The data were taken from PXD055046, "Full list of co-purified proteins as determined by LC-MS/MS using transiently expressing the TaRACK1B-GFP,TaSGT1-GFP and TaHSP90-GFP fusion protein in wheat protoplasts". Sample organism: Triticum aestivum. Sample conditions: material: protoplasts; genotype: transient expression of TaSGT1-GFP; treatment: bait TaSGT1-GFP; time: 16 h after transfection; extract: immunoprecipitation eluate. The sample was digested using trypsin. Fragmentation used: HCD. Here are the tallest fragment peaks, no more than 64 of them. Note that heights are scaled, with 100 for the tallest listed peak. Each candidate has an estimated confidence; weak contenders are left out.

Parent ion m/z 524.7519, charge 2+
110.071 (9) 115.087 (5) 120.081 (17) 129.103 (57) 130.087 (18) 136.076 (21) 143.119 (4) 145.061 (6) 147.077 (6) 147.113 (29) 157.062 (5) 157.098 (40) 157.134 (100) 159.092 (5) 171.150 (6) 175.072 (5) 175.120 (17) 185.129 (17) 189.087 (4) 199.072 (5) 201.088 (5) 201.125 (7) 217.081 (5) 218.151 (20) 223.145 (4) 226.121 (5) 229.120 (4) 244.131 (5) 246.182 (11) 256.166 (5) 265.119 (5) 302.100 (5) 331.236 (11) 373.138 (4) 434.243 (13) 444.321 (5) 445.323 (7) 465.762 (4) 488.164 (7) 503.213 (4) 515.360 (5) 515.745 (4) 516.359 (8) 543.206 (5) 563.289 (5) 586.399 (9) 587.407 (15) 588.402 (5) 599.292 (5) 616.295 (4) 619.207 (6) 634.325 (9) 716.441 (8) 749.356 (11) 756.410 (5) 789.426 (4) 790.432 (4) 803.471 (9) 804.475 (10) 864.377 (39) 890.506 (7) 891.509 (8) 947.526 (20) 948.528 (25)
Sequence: AIDDAEGMVK - 99%
Formula: C43H73N11O17S
Monoisotopic mass: 1047.4907 Da
Share of listed intensity explained: 43%
Bonds covered: 7 of 9
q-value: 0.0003
Order not shown by the fragments: A1-I2, G7-M8
Assignments: 147.113 y1 +K, 246.182 y2 +V, 434.243 y4 +GM, 563.289 y5 +E, 634.325 y6 +A, 749.356 y7 +D, 864.377 y8 +D, 185.129 b2 +AI, 129.103 y1-H2O, 130.087 y1-NH3, 157.134 a2, 515.745 precursor-H2O++, 302.100 int. DDA, 373.138 int. DAEG